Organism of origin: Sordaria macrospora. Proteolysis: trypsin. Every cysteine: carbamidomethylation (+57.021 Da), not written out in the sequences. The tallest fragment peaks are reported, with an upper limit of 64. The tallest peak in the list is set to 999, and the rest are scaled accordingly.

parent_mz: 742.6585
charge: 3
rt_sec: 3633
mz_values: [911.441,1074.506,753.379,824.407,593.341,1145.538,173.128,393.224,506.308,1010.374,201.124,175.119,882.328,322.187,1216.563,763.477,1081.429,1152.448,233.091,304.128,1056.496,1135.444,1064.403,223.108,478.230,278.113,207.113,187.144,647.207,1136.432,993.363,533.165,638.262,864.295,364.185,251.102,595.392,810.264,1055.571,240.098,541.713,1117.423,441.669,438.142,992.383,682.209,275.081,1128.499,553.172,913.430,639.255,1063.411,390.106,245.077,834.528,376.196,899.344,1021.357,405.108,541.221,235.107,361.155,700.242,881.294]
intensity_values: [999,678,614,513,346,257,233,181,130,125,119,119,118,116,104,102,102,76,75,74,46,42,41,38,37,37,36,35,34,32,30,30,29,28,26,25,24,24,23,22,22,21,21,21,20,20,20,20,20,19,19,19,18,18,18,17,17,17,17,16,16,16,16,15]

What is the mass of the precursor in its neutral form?
The m/z less the proton mass (1.00728), all multiplied by 3, is 2224.954 Da.

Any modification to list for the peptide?
Negative.

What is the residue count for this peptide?
19 residues in total.

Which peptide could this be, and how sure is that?
SLYNCDEQAAYSACSLAFR
Reliability: 99%

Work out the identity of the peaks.
911.441: y8; 1074.506: y9; 753.379: y6; 824.407: y7; 593.341: y5; 1145.538: y10; 173.128: a2; 393.224: y3; 506.308: y4; 1010.374: b8; 201.124: b2; 175.119: y1; 882.328: b7; 322.187: y2; 1216.563: y11; 1081.429: b9; 1152.448: b10; 233.091: internal-YS-18; 1056.496: y9-18; 1135.444: b10-17; 1064.403: b9-17; 223.108: internal-YS-28; 478.230: b4; 278.113: internal-YN; 207.113: internal-AY-28; 993.363: b8-17; 533.165: internal-CDEQ; 638.262: b5; 364.185: b3; 251.102: internal-YS; 438.142: internal-YNC; 992.383: b8-18; 275.081: internal-NC; 1128.499: y10-17; 553.172: internal-YNCD; 1063.411: b9-18; 390.106: internal-NCD; 245.077: internal-DE; 376.196: y3-17; 405.108: internal-CDE; 235.107: internal-AY; 361.155: internal-CSL

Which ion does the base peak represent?
Identity of m/z 911.441: y8 - the last 8 residues (SACSLAFR), charge 1+.